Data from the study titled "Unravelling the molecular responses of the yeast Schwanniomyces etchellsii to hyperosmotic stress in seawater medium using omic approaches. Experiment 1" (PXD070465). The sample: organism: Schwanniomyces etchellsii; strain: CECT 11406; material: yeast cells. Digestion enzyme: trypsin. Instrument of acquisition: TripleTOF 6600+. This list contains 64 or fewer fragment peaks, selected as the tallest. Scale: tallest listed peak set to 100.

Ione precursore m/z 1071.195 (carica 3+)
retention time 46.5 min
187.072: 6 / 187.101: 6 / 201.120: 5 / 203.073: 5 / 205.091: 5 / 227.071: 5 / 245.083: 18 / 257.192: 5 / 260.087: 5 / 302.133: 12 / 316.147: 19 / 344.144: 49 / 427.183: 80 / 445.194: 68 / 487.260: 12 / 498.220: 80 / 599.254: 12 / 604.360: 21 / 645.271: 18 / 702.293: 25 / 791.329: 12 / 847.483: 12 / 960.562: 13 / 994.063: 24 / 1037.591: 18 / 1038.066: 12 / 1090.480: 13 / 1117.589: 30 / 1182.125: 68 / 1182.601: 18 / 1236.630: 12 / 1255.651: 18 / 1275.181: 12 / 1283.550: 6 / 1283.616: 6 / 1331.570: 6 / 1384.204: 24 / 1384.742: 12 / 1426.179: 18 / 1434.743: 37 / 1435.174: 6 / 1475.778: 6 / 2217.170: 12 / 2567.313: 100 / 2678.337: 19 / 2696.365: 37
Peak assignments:
- 187.072: EG internal
- 302.133: TAE internal
- 316.147: a3
- 344.144: b3
- 427.183: b4-H2O
- 445.194: b4
- 487.260: PIFE internal
- 498.220: b5-H2O
- 604.360: y5
- 645.271: b6
- 702.293: b7
- 847.483: y7
- 960.562: y8
- 994.063: y17²⁺
- 1037.591: y18²⁺
- 1117.589: y19²⁺
- 1182.125: y20²⁺
- 1255.651: y21²⁺
- 1384.204: y24²⁺
- 1426.179: y25-NH3²⁺
- 1434.743: y25²⁺
- 2217.170: y19-NH3
- 2567.313: y22
- 2678.337: y23-H2O
- 2696.365: y23
Peptide call: (ac)-SDVTAEGFEC(cam)SPIFELLNEALKDESLKK
Certainty: high
Modified residues: acetylation on the N-terminus and carbamidomethylation on C10 | Molecular formula: C141H223N33O50S | Bond coverage: 12 of 27 | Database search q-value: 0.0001 | Residues whose order the peaks leave open: S1-V3, P12-A20, K22-D23, E24-K28